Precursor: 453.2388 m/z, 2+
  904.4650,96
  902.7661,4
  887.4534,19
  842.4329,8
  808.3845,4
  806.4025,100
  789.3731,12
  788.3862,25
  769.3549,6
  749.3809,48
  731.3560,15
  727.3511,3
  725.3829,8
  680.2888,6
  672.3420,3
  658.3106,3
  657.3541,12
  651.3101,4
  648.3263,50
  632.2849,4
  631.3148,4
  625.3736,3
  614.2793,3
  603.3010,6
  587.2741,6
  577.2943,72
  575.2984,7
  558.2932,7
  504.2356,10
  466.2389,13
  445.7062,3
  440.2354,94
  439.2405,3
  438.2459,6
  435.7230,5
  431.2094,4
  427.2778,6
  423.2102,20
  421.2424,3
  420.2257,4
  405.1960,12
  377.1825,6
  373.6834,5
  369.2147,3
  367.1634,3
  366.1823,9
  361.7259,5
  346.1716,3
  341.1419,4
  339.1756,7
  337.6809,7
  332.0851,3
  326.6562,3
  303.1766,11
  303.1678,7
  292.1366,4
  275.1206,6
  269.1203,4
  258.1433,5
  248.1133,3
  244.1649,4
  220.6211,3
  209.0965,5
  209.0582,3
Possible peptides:
1. VGTAHHQR - 0.99
Modifications: none | Mass error: +0.3 ppm | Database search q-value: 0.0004 | Neutral mass: 904.463 Da | Peptide ends: one end was not made by the enzyme | Residues whose order the peaks leave open: none
Ions assigned: 258.1433 (b3) | 303.1766 (y2) | 366.1823 (b7^2+) | 423.2102 (y3-NH3) | 438.2459 (a5) | 440.2354 (y3) | 466.2389 (b5) | 577.2943 (y4) | 603.3010 (b6) | 648.3263 (y5) | 731.3560 (b7) | 749.3809 (y6) | 788.3862 (y7-H2O) | 789.3731 (y7-NH3) | 806.4025 (y7)

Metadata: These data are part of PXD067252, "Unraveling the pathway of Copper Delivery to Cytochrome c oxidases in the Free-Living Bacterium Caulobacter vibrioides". The biological material was derived from Caulobacter vibrioides NA1000. Digestion was done with trypsin. Acquisition instrument: timsTOF Pro.